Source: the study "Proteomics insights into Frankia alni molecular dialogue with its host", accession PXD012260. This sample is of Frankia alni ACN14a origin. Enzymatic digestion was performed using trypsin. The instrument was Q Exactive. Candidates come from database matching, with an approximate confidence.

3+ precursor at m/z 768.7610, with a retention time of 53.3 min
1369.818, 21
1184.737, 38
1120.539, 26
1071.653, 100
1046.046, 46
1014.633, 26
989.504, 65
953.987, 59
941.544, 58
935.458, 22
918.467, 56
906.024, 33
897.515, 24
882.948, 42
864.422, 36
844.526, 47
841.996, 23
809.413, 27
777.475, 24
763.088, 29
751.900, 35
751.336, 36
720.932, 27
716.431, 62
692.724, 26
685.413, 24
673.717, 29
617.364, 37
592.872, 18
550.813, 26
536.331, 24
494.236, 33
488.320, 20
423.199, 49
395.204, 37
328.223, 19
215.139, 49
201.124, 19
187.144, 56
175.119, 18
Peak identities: 175.119 [y1]; 488.320 [y4]; 617.364 [y5]; 716.431 [y6]; 844.526 [y7]; 1014.633 [y9]; 1071.653 [y10]; 536.331 [y10++]; 1184.737 [y11]; 592.872 [y11++]; 1369.818 [y13]; 685.413 [y13++]; 720.932 [y14++]; 777.475 [y15++]; 841.996 [y16++]; 906.024 [y17++]; 941.544 [y18++]; 673.717 [y19+++]; 692.724 [y20+++]; 423.199 [b4]; 494.236 [b5]; 751.336 [b7]; 864.422 [b8]; 935.458 [b9]; 1120.539 [b11]; 897.515 [y17-NH3++]; 201.124 [a2]; 395.204 [a4]; 763.088 [prec-NH3+++]
Proposed peptides:
* DLGHAQEIAGQLGGLKVELISR [firm, 99%]
Elemental formula: C100H170N30O32; Mass error: +0.6 ppm; Matched intensity: 67%; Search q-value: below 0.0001; Protein match: Large ribosomal subunit protein bL9 (rplI, Q0RAR7); Protein positions: 61-82; Taxon: Frankia alni; Neutral mass: 2303.261 Da; Order not shown by the fragments: D1-L2, G10-Q11, G14-L15, L19-S21